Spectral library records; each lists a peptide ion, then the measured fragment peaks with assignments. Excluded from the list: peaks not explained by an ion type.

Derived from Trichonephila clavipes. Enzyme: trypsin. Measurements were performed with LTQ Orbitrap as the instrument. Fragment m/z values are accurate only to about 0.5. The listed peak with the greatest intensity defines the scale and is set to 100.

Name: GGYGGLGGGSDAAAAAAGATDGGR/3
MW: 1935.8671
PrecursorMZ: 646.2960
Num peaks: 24
289.18 13 y3
386.20 3 y4-H2O
404.28 39 y4
405.35 3 y4 13C
475.26 64 b12²⁺
546.27 48 b14²⁺
581.93 19 b15²⁺
615.38 3 y7-H2O
617.36 38 b16²⁺
633.39 22 y7
652.97 12 b17²⁺
687.45 17 y8-NH3
704.32 9 y8
767.39 100 b20²⁺
775.45 4 y9
824.85 12 b21²⁺
853.22 8 b22²⁺
881.96 9 b23²⁺
949.34 1 b12
1020.31 6 b13
1091.51 4 b14
1162.36 5 b15
1233.52 2 b16
1304.46 2 b17
Match confidence: 0.95

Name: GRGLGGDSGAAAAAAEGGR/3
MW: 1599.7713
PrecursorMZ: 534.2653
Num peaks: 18
175.21 5 y1
215.10 58 y2-NH3
232.25 6 y2
289.20 44 y3
418.21 58 y4
450.15 16 b11²⁺
485.52 34 b12²⁺ or y12-H2O²⁺
489.26 57 y5
512.36 12 b13-H2O²⁺
515.29 33 y18³⁺
521.19 61 b13²⁺
556.78 92 b14²⁺
560.36 35 y6
592.28 100 b15²⁺
656.67 74 b16²⁺ or y16-H2O²⁺
702.34 12 y8
714.03 12 b18²⁺
739.33 26 b9-H2O
Match confidence: 0.99